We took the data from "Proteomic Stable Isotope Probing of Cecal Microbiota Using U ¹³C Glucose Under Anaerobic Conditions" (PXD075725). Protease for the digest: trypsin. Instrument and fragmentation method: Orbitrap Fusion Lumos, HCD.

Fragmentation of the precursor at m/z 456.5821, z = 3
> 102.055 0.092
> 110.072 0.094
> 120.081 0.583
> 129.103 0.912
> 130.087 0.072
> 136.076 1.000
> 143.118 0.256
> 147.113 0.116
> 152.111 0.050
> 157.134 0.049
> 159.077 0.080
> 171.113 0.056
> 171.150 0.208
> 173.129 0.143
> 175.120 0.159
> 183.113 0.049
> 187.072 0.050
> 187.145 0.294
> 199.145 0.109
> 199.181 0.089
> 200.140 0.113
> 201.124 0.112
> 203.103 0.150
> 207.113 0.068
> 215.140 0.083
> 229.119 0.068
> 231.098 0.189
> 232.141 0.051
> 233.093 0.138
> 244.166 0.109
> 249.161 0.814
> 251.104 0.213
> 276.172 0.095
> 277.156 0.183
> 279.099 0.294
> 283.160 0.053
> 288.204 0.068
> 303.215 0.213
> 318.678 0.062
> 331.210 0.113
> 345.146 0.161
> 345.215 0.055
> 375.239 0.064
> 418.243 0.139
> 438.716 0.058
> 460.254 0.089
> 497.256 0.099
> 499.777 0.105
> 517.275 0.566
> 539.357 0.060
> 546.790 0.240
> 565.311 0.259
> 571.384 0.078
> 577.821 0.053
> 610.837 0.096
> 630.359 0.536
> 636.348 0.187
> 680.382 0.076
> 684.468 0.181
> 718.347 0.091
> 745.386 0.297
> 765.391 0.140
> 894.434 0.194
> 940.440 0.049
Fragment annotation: y1 (147.113), y2 (303.215), y2^2+ (152.111), y3 (418.243), y4 (565.311), y4^2+ (283.160), y5 (636.348), y5^2+ (318.678), y6 (765.391), y7 (894.434), y8^2+ (497.256), y9^2+ (546.790), y10^2+ (610.837), b2 (276.172), b3 (375.239), y1-H2O (129.103), y1-NH3 (130.087), y7-H2O^2+ (438.716), imm. E (102.055), imm. F (120.081)
Leading candidate: FKVVEEAFDRK
Estimated probability: 99%
Other candidates: none in contention
Mods: none
Monoisotopic mass: 1366.7245 Da
Intensity explained: 32%
Cleavages seen: 10 of 10
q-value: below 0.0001
Measured neutral mass: 1366.724 Da
Order not shown by the fragments: none